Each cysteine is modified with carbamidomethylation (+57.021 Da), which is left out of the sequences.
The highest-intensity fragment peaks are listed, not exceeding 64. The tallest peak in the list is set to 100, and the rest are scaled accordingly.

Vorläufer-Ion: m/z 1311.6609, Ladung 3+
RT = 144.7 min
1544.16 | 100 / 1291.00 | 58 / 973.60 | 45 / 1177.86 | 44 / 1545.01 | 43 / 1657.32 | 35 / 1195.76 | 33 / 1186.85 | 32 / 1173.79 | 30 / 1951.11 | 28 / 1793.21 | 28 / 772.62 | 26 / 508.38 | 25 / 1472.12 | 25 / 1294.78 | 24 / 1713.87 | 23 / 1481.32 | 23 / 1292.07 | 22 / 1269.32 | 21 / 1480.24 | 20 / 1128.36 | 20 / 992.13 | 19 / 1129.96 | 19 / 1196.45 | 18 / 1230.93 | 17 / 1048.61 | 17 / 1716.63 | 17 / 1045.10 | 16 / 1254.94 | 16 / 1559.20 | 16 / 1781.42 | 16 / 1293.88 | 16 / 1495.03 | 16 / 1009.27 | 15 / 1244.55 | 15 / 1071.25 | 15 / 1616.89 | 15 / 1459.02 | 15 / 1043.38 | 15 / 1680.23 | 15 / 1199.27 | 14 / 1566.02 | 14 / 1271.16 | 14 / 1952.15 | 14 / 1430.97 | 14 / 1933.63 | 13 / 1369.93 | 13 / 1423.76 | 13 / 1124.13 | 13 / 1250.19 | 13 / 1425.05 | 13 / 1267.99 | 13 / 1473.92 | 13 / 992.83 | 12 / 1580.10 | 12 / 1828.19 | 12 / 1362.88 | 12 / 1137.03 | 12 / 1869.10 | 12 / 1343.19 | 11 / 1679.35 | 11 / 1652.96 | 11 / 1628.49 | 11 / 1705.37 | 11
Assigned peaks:
mz,ion
508.38,y4
973.60,b10
992.13,y19++
1048.61,y10
1071.25,y21++
1177.86,y11
1186.85,b24-H2O++
1195.76,b24++
1244.55,b25++
1291.00,y12
1292.07,y12 isotope
1369.93,b28-H2O++
1423.76,b14
1472.12,y29-H2O++
1495.03,b15
1544.16,y15
1545.01,y15 isotope
1559.20,y31++
1566.02,b16
1628.49,b33++
1680.23,b17
1716.63,y34++
1793.21,b18
1951.11,b20
1952.15,b20 isotope
ID: DADTVTVDGVHAELAANIGTPNDLPGVIENGAQGIGLYR (high, 90%)
Formula: C169H270N48O60
Monoisotopic mass: 3931.9552 Da
Precursor error: +1.4 ppm
Explained intensity: 52%
Backbone bonds with an ion: 16 of 38
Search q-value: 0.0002
Order taken from the database: D1-V5, T6-D8, G9-V10, H11-L14, G19-T20, P21-L24, G26-V27, N30-Q33, G34-I35, G36-R39

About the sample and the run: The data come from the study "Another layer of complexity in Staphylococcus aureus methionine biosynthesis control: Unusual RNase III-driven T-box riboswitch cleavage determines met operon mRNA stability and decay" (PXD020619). The sample was prepared from Staphylococcus aureus subsp. aureus str. Newman. Experimental condition: strain: Newman; material: cells; medium: chemically defined medium without methionine; treatment: methionine addition after methionine deprivation; dose: 10 mM methionine; time: 60 min after methionine addition; method: Orbitrap Elite, label-free. The protease here was trypsin. The method of fragmentation was CID. Low-resolution MS/MS; allow 0.5 m/z on fragment masses.